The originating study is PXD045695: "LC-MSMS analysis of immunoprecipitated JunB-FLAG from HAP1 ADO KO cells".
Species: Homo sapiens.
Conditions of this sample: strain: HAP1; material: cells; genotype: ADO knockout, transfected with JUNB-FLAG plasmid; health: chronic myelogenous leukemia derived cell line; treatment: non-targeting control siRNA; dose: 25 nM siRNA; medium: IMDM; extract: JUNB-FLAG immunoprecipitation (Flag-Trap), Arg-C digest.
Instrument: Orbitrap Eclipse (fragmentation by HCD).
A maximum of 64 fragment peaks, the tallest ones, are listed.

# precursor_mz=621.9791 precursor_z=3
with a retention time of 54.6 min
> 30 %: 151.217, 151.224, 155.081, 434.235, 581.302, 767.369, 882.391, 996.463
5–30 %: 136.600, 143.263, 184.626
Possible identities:
- GPLSKLWAEDGEFTSAR (prob. 0.90)
Calculated mass: 1862.9163 Da
Matched intensity: 59%
Backbone bonds with an ion: 5 of 16
Protein's organism: Homo sapiens
Measured neutral mass: 1862.915 Da
Order taken from the database: G1-P2, L3-E9, G11-E12, T14-R17
Peaks accounted for: b2 = 155.081, y4 = 434.235, y5 = 581.302, y7 = 767.369, y8 = 882.391